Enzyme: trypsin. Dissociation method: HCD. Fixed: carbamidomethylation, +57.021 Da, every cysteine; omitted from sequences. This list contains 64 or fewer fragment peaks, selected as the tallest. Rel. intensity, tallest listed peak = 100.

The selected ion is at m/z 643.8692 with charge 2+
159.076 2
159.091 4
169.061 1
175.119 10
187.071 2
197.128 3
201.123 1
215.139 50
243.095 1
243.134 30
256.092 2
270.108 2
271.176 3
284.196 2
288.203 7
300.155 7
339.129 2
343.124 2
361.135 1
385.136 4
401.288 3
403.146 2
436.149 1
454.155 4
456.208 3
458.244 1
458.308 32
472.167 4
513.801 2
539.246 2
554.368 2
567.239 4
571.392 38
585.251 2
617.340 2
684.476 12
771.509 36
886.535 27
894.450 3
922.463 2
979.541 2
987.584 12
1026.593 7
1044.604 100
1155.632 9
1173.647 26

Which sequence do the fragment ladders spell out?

From precursor m/z 643.8692 and charge 2+, the neutral mass comes to 1285.724 Da.

y series (read from the C-terminus; start 19.018, water plus a proton):
y1 175.119: +156.101 = R
y2 288.203: +113.084 = L/I
y3 401.288: +113.085 = L/I
y4 458.308: +57.020 = G
y5 571.392: +113.084 = L/I
y6 684.476: +113.084 = L/I
y7 771.509: +87.033 = S
y8 886.535: +115.026 = D
y9 987.584: +101.049 = T
y10 1044.604: +57.020 = G
y11 1173.647: +129.043 = E
Step from the last y ion to MH+: 113.08 = L/I

We read the b series from the N-terminus, starting from a proton (1.007):
b2 243.134: +242.127 = tentatively E + L/I, or K + N, order unknown
b3 300.155: +57.021 = G

The matched sequence, IEGTDSILGLLR, has a theoretical mass of 1285.724 Da. Note that the steps do not separate L from I.

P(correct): 0.99
Peaks accounted for:
159.076,internal GT
169.061,internal EG-H2O
175.119,y1
187.071,internal EG
201.123,internal SI
215.139,a2
243.134,b2
271.176,y2-NH3
284.196,internal ILG
288.203,y2
300.155,b3
361.135,internal GTDS
401.288,y3
403.146,internal EGTD
458.308,y4
513.801,y10-H2O 2+
554.368,y5-NH3
571.392,y5
585.251,b6-H2O
684.476,y6
771.509,y7
886.535,y8
987.584,y9
1026.593,y10-H2O
1044.604,y10
1155.632,y11-H2O
1173.647,y11